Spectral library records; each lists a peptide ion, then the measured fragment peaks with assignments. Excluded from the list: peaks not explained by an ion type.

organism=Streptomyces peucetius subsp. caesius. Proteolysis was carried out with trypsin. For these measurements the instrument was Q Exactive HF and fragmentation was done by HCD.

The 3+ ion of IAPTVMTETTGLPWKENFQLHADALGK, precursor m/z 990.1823
204.135 (27) y2; 252.136 (9) int(APT-H2O); 258.109 (9) int(ADA); 270.146 (11) int(APT); 280.166 (100) int(PTV-H2O); 284.139 (24) int(PW)
298.177 (67) int(PTV); 317.218 (17) y3; 365.219 (16) b4-H2O; 369.217 (11) int(APTV); 388.255 (46) y4; 412.235 (21) int(PWK)
429.216 (21) int(PTVM); 464.288 (27) b5-H2O; 503.284 (28) y5; 530.266 (9) int(PTVMT); 574.321 (40) y6; 659.306 (13) int(PTVMTE)
711.380 (54) y7; 735.887 (13) y13 2+; 802.390 (11) int(PWKENF); 824.461 (31) y8; 868.952 (13) y15-NH3 2+; 877.456 (54) y15 2+
926.470 (11) b9-H2O; 952.525 (20) y9; 962.504 (14) y17 2+; 1004.522 (12) y18-NH3 2+; 1013.022 (11) y18 2+; 1063.562 (23) y19 2+
1099.600 (13) y10; 1128.067 (18) y20 2+; 1169.597 (11) y21-H2O 2+; 1178.605 (34) y21 2+; 1179.099 (56) y21 2+ M+1; 1196.585 (12) y11-NH3
1213.643 (20) y11; 1235.114 (15) y22-H2O 2+; 1244.131 (37) y22 2+; 1293.652 (19) y23 2+; 1324.653 (13) y12-H2O; 1342.668 (37) y12
1392.703 (11) y25 2+; 1470.760 (14) y13; 1471.769 (15) y13 M+1; 1737.893 (14) b16-H2O; 1753.905 (76) y15
Est. probability: 0.99

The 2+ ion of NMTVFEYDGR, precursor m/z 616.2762
87.056 (9) a1; 88.040 (10) immonium D; 102.056 (7) immonium E; 104.053 (17) immonium M; 112.087 (7) immonium R-NH3; 120.081 (27) immonium F
136.076 (49) immonium Y; 157.110 (5) y1-H2O; 158.093 (16) y1-NH3; 173.129 (28) int(TV-CO); 175.119 (45) y1; 183.112 (5) int(TV-H2O)
201.124 (12) int(TV); 215.115 (5) y2-NH3; 218.096 (52) a2; 229.065 (21) b2-NH3; 232.141 (95) y2; 233.095 (6) int(MT)
246.091 (52) b2; 249.124 (5) int(FE-CO); 277.118 (11) int(FE); 329.128 (73) b3-H2O; 347.139 (13) b3; 428.198 (5) b4-H2O
510.232 (28) y4; 639.273 (23) y5; 786.342 (100) y6; 885.413 (50) y7; 968.458 (7) y8-H2O; 986.462 (56) y8
Est. probability: 0.99